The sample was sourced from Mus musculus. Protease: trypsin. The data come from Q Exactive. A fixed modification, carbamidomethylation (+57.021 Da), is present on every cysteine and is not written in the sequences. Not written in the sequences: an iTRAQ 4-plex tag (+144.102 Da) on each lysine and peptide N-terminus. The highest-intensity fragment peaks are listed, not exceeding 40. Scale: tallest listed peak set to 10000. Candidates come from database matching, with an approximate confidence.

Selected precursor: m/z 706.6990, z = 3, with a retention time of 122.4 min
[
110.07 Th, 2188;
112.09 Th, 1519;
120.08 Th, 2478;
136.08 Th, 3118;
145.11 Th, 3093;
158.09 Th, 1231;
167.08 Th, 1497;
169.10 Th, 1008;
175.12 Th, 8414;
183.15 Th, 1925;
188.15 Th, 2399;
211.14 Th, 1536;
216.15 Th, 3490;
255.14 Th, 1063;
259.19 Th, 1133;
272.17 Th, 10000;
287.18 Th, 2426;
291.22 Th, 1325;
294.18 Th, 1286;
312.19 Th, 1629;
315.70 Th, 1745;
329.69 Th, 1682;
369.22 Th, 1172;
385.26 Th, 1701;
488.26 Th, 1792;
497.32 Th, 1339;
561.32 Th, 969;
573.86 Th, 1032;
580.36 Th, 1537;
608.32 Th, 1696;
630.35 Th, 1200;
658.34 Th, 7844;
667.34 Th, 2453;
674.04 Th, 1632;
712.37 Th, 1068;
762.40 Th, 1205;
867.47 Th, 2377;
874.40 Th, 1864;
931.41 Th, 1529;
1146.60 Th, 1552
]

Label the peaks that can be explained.
m/z 175.12: y1
m/z 272.17: y2
m/z 216.15: b1
m/z 287.18: b2
m/z 497.32: b4
m/z 573.86: b8 2+
m/z 158.09: y1-NH3
m/z 255.14: y2-NH3
m/z 488.26: y4-H3PO4
m/z 874.40: y7-H3PO4
m/z 1146.60: y8-H3PO4
m/z 630.35: y9-H3PO4 2+
m/z 762.40: y11-H3PO4 2+
m/z 867.47: y13-H3PO4 2+
m/z 580.36: b5-H2O
m/z 188.15: a1
m/z 259.19: a2
m/z 674.04: prec-H3PO4 3+
m/z 169.10: AP internal
m/z 183.15: PL-CO internal
m/z 211.14: PL internal
m/z 294.18: PLT-H2O internal
m/z 312.19: PLT internal
m/z 112.09: R-NH3 immonium
m/z 120.08: F immonium
m/z 136.08: Y immonium
m/z 145.11: intact tag

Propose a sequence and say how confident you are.
* AAPLTYIKQEEFS(ph)PR - high

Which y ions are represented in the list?
y1 and y2.

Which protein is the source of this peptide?
Nuclear receptor corepressor 1 (Ncor1, Q60974), residues 1110 to 1124.